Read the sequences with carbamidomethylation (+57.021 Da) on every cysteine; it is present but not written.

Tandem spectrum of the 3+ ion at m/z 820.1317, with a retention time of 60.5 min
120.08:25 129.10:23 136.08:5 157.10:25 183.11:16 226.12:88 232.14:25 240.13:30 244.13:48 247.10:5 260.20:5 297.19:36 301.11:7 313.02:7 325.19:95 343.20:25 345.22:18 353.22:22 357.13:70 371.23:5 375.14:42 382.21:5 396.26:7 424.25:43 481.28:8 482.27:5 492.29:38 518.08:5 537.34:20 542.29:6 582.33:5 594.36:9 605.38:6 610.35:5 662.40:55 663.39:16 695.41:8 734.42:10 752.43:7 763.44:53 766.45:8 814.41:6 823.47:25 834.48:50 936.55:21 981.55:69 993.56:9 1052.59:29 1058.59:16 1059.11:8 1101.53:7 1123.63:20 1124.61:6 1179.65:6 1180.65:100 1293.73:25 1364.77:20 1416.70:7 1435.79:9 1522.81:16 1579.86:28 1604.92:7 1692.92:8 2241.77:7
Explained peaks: 120.08 imm F | 129.10 a1 | 157.10 b1 | 226.12 b2-H2O | 232.14 y2 | 240.13 internal-PAA | 244.13 b2 | 325.19 b3-H2O | 343.20 b3 | 345.22 y3 | 353.22 internal-PAAL | 424.25 internal-PAALA | 482.27 y9-H2O 2+ | 492.29 y4 | 537.34 internal-PAALAL | 582.33 b6 | 605.38 y5 | 662.40 y6 | 695.41 b7 | 763.44 y7 | 766.45 b8 | 834.48 y8 | 936.55 b10 | 981.55 y9 | 1052.59 y10 | 1058.59 y23 2+ | 1123.63 y11 | 1180.65 y12 | 1293.73 y13 | 1364.77 y14 | 1435.79 y15 | 1579.86 y17 | 1692.92 y18
Candidates, best first: {"[Carbamyl]-LSVPAALALGSAALGAAFATGLFLGR": "confident"}
Calculated monoisotopic mass: 2457.3744 Da | Error: -0.5 ppm | Matched intensity: 74% | Bond coverage: 22 of 25 | Source protein: Catechol O-methyltransferase domain-containing protein 1 (COMTD1, Q86VU5) | Protein positions: 8-33 | Order not shown by the fragments: P4-A6, G25-R26

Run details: The sample comes from Homo sapiens. Proteolysis: trypsin. MS2 fragmentation method: HCD.